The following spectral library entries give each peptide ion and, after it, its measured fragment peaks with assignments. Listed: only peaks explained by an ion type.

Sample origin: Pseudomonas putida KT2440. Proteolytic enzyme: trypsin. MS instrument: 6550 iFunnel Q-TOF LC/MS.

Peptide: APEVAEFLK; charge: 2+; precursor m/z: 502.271
```
70.0634; 55 [immonium P]
86.0947; 74 [immonium L/I]
102.0541; 21 [immonium E]
141.1015; 46 [a2]
147.1116; 86 [y1]
298.1374; 38 [b3]
407.2642; 28 [y3]
466.7612; 100 [y8^2]
607.3497; 20 [y5]
706.4207; 22 [y6]
835.4606; 29 [y7]
857.4316; 22 [b8]
```
Certainty: near certain

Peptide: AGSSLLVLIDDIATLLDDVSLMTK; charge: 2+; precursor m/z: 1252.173
```
248.1608; 39 [y2]
285.1180; 21 [b4-H2O]
300.1541; 22 [DIA internal]
361.1874; 22 [y3-H2O]
379.1985; 64 [y3]
416.2156; 26 [b5]
529.2990; 94 [b6]
610.3526; 36 [b7-H2O]
628.3718; 61 [b7]
713.4598; 24 [a8]
723.4391; 26 [b8-H2O]
741.4490; 94 [b8]
793.4033; 40 [y7]
854.5451; 38 [b9]
908.4417; 29 [y8]
969.5632; 21 [b10]
1021.5214; 100 [y9]
1084.5963; 21 [b11]
1235.6461; 23 [y11]
1306.7003; 46 [y12]
```
Certainty: near certain

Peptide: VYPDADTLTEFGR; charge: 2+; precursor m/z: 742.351
```
70.0653; 30 [immonium P]
86.0962; 11 [immonium L/I]
120.0784; 7 [immonium F]
136.0746; 23 [immonium Y]
213.0873; 7 [PD internal]
235.1412; 30 [a2]
245.1325; 7 [b2-H2O]
263.1390; 27 [b2]
284.1238; 7 [PDA internal]
379.2020; 9 [y3]
399.1494; 12 [PDAD internal]
602.2896; 12 [y11-H2O^2]
609.3099; 9 [y5]
611.2914; 99 [y11^2]
611.7924; 100 [y11^2 isotope]
692.8344; 15 [y12^2]
1009.4878; 7 [y9]
1124.5261; 6 [y10]
1221.5648; 32 [y11]
```
Certainty: near certain

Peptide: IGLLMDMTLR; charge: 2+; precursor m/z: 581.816
```
86.0962; 100 [immonium L/I]
143.1184; 7 [a2]
171.1133; 16 [b2]
284.1963; 40 [b3]
369.2871; 8 [a4]
389.2494; 4 [y3]
397.2798; 10 [b4]
415.2388; 8 [GLLM internal]
520.2879; 9 [y4]
635.3176; 18 [y5]
766.3591; 32 [y6]
879.4458; 20 [y7]
992.5287; 7 [y8]
1049.5505; 10 [y9]
```
Certainty: near certain